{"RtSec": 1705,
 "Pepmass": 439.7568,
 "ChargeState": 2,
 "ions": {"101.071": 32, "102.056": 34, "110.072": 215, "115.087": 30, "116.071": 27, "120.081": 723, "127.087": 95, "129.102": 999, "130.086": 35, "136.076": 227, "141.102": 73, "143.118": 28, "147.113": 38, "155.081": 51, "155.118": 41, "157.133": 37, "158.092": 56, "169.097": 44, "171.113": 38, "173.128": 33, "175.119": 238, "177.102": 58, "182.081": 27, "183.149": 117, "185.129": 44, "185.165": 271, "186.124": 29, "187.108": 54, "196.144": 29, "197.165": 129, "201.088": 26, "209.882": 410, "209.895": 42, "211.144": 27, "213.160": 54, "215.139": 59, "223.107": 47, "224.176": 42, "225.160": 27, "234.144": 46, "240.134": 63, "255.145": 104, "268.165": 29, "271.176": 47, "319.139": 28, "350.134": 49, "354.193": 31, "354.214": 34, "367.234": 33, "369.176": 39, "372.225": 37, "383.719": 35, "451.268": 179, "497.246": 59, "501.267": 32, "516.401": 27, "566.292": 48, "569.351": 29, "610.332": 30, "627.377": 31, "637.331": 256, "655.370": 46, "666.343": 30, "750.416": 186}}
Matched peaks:
- Y immonium, 136.076
- y1-NH3, 158.092
- y1, 175.119
- b2-H2O, 224.176
- b2-NH3, 225.160
- y2-NH3, 271.176
- int. ADY, 350.134
- y3, 451.268
- y4, 566.292
- y5, 637.331
- y6, 750.416
Top candidate: KLADYLR
Certainty: 99%
Backbone bonds with an ion: 5 of 6
Precursor neutral mass: 877.499 Da

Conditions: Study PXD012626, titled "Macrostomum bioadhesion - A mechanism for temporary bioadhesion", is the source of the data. Organism of origin: Macrostomum lignano. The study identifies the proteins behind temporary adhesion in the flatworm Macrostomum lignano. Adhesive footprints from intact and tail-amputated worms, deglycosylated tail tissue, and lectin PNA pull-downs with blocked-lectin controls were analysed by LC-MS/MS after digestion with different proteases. Recorded for this sample: strain: DV1. Proteolysis: trypsin. How were the spectra acquired? On Q Exactive, using HCD.